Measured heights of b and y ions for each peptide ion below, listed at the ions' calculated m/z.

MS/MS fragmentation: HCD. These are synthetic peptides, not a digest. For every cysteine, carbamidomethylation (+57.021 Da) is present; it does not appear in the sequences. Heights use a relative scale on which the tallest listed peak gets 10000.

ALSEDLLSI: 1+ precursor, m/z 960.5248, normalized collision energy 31
516.230[10000] <b5>, 629.314[7334] <b6>, 185.128[2620] <b2>, 272.160[1892] <b3>, 742.398[1294] <b7>, 219.134[973] <y2>,
401.203[732] <b4>, 829.430[569] <b8>, 332.218[339] <y3>

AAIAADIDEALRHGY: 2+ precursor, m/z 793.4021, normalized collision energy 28
256.166[10000] <b3>, 665.823[9629] <y12^2+>, 960.453[8809] <y8>, 1188.564[8281] <y10>, 1259.601[7744] <y11>, 722.365[7476] <y13^2+>,
327.203[6025] <b4>, 1330.639[6006] <y12>, 1073.537[5552] <y9>, 513.267[5234] <b6>, 845.426[4871] <y7>, 376.162[4043] <y3>,
532.263[3533] <y4>, 630.304[3408] <y11^2+>, 702.865[3337] <b14^2+>, 1210.643[3235] <b12>, 716.384[2981] <y6>, 674.354[2852] <b13^2+>,
398.240[2482] <b5>, 645.347[2312] <y5>, 757.884[1750] <y14^2+>, 626.351[1213] <b7>, 143.081[1199] <b2>, 594.786[1069] <y10^2+>,
741.378[1038] <b8>, 537.272[950] <y9^2+>, 941.457[834] <b10>, 870.420[596] <b9>, 239.103[323] <y2>, 605.825[282] <b12^2+>,
1443.723[274] <y13>, 1054.542[252] <b11>, 182.081[209] <y1>

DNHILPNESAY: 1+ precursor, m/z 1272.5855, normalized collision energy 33
367.136[10000] <b3>, 480.220[7168] <b4>, 593.304[3604] <b5>, 680.289[2161] <y6>, 793.373[1167] <y7>, 933.442[193] <b8>,
1043.516[151] <y9>, 1020.474[117] <b9>, 690.357[102] <b6>, 182.081[87] <y1>, 1091.512[85] <b10>, 804.400[80] <b7>,
253.118[80] <y2>, 469.193[67] <y4>

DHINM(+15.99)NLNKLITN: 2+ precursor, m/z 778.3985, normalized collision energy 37
253.093[10000] <b2>, 366.177[2369] <b3>, 234.108[1750] <y2>, 133.061[1093] <y1>, 741.298[1046] <b6>, 854.383[1024] <b7>,
480.220[914] <b4>, 968.425[825] <b8>, 627.255[488] <b5>, 605.306[456] <b10^2+>, 371.153[237] <b6^2+>, 1096.520[207] <b9>,
702.414[160] <y6>, 588.372[157] <y5>, 347.193[144] <y3>, 427.695[122] <b7^2+>, 548.764[113] <b9^2+>, 929.541[78] <y8>,
652.356[76] <y11^2+>

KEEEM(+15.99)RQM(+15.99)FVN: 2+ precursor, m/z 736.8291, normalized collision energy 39
133.061[10000] <y1>, 547.734[6581] <b8^2+>, 516.230[4558] <b4>, 258.145[4254] <b2>, 474.216[4088] <b7^2+>, 232.129[3696] <y2>,
621.268[3414] <b9^2+>, 387.187[2160] <b3>, 957.428[1885] <y7>, 810.393[1845] <y6>, 819.367[1559] <b6>, 410.187[1076] <b6^2+>

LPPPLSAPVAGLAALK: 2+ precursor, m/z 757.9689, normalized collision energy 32
652.900[10000] <y14^2+>, 701.427[6099] <y15^2+>, 1304.794[5601] <y14>, 211.144[3308] <b2>, 1207.741[2072] <y13>, 839.535[1987] <y9>,
997.604[1004] <y11>, 604.374[963] <y13^2+>, 308.197[812] <b3>, 147.113[581] <y1>, 910.572[578] <y10>, 260.197[576] <y2>,
405.250[448] <b4>, 1110.688[397] <y12>, 331.234[388] <y3>, 572.377[340] <y6>, 1000.583[326] <b11>, 643.414[320] <y7>,
402.271[293] <y4>, 676.403[162] <b7>, 1255.741[161] <b14>, 518.334[108] <b5>, 420.271[97] <y9^2+>, 515.355[88] <y5>,
742.482[74] <y8>, 1113.667[63] <b12>, 1401.846[53] <y15>, 1184.704[43] <b13>, 605.366[40] <b6>, 872.524[38] <b9>,
1368.825[30] <b15>, 943.561[27] <b10>